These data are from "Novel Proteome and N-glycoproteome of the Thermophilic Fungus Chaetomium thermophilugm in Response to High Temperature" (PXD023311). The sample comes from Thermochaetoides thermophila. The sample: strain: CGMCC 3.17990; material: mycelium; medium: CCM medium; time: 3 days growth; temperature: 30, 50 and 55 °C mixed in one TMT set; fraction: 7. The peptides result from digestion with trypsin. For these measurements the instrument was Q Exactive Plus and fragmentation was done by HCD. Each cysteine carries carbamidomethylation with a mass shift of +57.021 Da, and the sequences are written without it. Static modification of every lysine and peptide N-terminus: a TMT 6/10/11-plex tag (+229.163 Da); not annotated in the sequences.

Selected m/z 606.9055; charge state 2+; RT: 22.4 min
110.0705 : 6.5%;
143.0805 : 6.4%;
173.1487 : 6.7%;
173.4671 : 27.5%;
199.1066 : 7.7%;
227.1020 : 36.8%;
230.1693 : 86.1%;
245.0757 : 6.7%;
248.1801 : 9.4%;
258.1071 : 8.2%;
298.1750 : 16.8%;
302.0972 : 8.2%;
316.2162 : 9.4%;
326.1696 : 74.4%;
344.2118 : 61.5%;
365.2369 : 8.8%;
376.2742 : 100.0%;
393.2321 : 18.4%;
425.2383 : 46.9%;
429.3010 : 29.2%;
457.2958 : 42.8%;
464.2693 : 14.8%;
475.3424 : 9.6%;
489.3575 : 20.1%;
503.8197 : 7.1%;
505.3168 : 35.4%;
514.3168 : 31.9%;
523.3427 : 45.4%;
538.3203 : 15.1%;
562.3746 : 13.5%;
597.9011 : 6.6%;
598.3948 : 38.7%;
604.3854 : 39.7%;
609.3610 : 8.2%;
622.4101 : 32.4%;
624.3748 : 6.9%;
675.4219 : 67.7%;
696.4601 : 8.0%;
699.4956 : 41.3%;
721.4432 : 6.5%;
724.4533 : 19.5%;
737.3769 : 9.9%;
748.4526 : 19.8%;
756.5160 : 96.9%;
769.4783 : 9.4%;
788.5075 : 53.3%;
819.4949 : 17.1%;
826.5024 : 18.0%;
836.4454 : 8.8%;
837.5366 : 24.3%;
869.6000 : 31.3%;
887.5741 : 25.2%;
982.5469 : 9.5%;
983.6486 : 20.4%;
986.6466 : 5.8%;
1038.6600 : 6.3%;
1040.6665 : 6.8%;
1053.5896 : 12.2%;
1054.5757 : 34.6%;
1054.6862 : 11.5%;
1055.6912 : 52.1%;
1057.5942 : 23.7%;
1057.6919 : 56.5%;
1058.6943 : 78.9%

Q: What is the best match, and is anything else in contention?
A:
  NIGPLIK	98%

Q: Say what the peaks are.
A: y1 at 376.27; y5 at 756.52; intact tag at 230.17; b1 at 344.21; b2 at 457.30; y4 at 699.50; precursor-NH3^2 at 598.39; b3 at 514.32; y6 at 869.60; a2 at 429.30; b6 at 837.54; y2 at 489.36; b5 at 724.45; a1 at 316.22; a5 at 696.46; precursor-H2O^2 at 597.90

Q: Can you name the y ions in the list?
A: y1, y2, y4, y5 and y6.